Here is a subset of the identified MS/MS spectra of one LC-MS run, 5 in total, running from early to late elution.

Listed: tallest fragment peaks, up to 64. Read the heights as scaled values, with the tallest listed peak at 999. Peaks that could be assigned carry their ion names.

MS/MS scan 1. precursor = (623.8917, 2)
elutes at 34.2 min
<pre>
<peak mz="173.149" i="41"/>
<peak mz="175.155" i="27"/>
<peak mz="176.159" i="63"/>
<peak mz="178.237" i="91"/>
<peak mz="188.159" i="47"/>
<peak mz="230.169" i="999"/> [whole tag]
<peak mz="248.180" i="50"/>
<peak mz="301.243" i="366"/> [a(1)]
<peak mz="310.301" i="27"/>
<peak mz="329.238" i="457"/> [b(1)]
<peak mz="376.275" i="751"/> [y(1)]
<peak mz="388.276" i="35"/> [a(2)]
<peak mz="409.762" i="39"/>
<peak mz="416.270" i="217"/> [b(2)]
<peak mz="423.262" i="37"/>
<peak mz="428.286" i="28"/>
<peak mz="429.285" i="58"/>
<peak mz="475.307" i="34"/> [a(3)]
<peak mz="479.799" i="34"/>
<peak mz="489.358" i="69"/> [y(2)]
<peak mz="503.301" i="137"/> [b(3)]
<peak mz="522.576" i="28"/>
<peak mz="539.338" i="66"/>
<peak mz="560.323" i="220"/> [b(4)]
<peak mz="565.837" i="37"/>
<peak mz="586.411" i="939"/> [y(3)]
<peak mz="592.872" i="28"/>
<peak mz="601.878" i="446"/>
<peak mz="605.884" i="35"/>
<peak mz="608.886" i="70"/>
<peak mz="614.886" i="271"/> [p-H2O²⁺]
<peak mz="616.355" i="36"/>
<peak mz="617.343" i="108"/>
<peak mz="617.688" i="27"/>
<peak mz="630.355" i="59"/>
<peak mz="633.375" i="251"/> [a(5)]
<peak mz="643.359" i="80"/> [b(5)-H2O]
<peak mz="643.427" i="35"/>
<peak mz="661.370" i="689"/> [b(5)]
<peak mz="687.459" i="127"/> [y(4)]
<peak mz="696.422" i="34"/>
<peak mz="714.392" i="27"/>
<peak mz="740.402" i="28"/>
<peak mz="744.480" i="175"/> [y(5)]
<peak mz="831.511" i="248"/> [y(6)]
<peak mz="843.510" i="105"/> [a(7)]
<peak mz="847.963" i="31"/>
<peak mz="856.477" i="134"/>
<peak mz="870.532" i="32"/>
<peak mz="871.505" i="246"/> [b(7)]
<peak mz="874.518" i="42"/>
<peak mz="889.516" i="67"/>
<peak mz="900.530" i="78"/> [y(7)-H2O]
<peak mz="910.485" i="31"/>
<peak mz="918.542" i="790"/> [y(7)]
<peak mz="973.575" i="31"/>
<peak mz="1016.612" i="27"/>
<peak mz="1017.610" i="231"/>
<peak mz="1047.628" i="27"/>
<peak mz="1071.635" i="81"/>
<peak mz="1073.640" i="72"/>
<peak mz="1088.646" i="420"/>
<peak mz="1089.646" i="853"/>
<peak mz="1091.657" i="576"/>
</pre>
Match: (tmt)-VSSGTPIK(tmt)
Probability correct: 99%
Modifications: a TMT 6/10/11-plex tag on the N-terminus and a TMT 6/10/11-plex tag on K8
Calculated mass: 1245.7698 Da
Mass error: -0.8 ppm
From protein: Class II aldolase/adducin N-terminal domain-containing protein (ADD3, A0ABI7W459)
Location: 477-484
Protein's organism: Felis catus

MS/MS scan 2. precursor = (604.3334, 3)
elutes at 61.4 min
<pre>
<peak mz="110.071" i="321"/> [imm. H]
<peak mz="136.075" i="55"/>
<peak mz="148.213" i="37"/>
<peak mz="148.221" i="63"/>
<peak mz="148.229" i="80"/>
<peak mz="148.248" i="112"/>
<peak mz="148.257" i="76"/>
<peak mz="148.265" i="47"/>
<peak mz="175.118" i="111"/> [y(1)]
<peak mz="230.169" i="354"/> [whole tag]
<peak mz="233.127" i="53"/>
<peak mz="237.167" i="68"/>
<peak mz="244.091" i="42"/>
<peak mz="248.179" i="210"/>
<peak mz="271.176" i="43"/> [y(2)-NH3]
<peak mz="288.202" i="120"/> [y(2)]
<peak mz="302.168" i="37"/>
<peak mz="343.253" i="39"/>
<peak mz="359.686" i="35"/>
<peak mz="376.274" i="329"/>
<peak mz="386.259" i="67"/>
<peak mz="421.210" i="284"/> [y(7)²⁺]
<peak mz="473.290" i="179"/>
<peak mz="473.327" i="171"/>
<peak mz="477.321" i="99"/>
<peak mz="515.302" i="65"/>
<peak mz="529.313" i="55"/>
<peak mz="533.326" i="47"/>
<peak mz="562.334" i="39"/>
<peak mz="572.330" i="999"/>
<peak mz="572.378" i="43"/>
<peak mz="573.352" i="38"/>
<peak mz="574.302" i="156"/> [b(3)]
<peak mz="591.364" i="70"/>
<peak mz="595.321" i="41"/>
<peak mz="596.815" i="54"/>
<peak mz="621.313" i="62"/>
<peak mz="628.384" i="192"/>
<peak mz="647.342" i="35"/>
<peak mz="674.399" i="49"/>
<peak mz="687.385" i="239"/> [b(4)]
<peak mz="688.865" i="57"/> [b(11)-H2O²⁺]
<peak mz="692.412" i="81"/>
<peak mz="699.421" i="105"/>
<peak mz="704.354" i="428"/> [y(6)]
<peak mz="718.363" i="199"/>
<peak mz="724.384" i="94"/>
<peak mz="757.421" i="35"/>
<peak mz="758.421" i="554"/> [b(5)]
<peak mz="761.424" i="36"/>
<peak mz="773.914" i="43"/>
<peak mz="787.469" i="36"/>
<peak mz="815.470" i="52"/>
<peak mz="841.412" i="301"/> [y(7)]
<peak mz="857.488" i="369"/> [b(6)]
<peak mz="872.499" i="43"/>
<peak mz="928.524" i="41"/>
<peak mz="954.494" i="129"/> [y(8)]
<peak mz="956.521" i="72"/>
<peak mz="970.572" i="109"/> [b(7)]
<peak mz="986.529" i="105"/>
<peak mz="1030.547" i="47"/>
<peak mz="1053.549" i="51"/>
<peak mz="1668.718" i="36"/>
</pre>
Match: (tmt)-NTELAVLHGETEIR
Probability correct: 99%
Modifications: a TMT 6/10/11-plex tag on the N-terminus
Calculated mass: 1809.9788 Da
Mass error: -0.2 ppm
From protein: isoleucine--tRNA ligase (IARS1, A0ABI7X2A0)
Location: 1166-1179
Protein's organism: Felis catus

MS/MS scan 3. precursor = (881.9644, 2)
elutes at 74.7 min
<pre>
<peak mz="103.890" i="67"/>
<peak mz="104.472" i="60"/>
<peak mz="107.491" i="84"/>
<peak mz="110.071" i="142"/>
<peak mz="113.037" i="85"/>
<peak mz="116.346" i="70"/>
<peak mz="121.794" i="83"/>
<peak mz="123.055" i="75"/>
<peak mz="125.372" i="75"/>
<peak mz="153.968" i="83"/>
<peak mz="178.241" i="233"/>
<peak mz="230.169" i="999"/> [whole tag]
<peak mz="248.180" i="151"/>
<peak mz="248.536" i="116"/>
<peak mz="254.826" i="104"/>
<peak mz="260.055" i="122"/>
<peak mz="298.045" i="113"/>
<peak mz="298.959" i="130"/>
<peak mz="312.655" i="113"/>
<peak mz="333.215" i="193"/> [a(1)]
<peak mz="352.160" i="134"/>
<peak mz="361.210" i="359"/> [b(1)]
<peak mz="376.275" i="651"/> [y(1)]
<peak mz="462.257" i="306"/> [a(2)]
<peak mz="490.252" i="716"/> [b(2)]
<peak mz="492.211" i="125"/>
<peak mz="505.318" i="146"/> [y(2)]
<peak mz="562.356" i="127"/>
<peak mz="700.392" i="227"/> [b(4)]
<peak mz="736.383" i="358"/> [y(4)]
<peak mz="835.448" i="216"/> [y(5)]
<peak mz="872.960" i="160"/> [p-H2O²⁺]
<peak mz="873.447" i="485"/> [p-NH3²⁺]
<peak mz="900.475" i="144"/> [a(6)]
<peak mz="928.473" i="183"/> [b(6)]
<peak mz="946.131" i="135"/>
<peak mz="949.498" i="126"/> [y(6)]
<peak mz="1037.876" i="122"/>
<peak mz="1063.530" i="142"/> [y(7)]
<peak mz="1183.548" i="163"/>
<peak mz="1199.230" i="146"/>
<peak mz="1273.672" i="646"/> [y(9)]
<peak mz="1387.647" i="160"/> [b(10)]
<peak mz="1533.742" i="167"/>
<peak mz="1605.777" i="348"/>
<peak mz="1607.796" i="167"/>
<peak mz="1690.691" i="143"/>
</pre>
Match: (tmt)-MEPLNNVC(cam)AEK(tmt)
Probability correct: 99%
Modifications: a TMT 6/10/11-plex tag on the N-terminus, carbamidomethylation on C8 and a TMT 6/10/11-plex tag on K11
Calculated mass: 1761.9159 Da
Mass error: -0.9 ppm
From protein: Chloride channel CLIC-like protein 1 (CLCC1, A0ABI7ZH99)
Location: 247-257
Protein's organism: Felis catus

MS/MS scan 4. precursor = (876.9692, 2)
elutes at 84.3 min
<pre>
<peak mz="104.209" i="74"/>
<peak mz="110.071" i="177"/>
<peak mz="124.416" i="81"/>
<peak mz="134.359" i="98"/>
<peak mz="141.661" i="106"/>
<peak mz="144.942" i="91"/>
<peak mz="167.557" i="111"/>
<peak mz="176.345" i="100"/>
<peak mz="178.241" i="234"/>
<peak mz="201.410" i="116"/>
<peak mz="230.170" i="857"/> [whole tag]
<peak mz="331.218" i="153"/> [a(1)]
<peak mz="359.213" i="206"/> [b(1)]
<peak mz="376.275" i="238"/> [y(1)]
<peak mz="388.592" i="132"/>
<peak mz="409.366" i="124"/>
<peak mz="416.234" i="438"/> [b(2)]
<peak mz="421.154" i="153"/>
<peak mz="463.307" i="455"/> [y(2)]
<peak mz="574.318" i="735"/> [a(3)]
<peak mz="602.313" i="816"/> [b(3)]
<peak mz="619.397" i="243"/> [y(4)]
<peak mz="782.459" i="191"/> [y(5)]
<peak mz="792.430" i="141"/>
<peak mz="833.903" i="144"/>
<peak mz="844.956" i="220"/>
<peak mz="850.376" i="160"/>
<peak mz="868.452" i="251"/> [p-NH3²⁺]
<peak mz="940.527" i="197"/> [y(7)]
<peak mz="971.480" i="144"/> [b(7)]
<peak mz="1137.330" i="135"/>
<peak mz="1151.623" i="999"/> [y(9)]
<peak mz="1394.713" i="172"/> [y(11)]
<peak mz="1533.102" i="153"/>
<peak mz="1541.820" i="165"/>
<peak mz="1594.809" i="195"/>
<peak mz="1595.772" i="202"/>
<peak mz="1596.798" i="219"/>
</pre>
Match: (tmt)-EGWPNSAYGVSK(tmt)
Probability correct: 99%
Modifications: a TMT 6/10/11-plex tag on the N-terminus and a TMT 6/10/11-plex tag on K12
Calculated mass: 1751.9248 Da
Mass error: -0.6 ppm
From protein: Carbonyl reductase (NADPH) (CBR3, A0ABI8AHP1)
Location: 187-198
Protein's organism: Felis catus

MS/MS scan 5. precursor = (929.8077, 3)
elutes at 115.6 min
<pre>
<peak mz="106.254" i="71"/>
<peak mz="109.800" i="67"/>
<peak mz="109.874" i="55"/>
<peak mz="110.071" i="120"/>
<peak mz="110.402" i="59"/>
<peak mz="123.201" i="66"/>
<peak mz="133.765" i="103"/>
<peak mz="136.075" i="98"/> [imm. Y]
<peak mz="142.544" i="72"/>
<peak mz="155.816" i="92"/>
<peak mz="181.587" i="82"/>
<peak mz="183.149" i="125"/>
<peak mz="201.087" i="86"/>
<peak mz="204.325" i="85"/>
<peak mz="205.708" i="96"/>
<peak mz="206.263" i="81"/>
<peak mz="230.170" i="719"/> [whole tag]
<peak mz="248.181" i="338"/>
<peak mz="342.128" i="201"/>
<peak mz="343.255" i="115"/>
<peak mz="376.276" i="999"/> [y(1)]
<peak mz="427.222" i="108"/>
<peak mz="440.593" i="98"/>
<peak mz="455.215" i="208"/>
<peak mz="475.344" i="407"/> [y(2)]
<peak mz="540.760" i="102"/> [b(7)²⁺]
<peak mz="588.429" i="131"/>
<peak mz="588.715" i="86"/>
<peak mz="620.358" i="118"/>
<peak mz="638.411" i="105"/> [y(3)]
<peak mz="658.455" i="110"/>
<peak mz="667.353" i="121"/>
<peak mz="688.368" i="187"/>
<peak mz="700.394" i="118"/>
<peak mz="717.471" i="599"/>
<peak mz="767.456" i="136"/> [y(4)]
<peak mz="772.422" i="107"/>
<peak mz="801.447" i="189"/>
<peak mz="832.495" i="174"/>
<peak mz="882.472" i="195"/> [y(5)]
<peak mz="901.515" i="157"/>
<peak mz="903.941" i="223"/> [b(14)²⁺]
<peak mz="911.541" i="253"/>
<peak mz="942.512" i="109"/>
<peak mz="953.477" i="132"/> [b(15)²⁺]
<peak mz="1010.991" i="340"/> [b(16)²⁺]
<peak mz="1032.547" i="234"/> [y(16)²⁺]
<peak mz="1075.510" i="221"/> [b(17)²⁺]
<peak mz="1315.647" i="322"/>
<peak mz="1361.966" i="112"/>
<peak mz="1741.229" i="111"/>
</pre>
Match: (tmt)-SEYDREALLGGQEEVDEYVK(tmt)
Probability correct: 90%
Modifications: a TMT 6/10/11-plex tag on the N-terminus and a TMT 6/10/11-plex tag on K20
Calculated mass: 2786.4016 Da
Mass error: -0.1 ppm
From protein: EF-hand domain-containing protein (RCN2, A0ABI7YAS5)
Location: 37-56
Protein's organism: Felis catus

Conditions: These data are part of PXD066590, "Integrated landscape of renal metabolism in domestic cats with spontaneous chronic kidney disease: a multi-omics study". The sample originates from Felis catus. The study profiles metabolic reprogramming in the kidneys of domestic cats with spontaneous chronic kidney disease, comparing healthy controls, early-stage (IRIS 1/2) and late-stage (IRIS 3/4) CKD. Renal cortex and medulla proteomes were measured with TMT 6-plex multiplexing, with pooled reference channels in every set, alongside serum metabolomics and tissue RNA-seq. The sample was digested using trypsin. What were the spectra measured on? Orbitrap Fusion Lumos.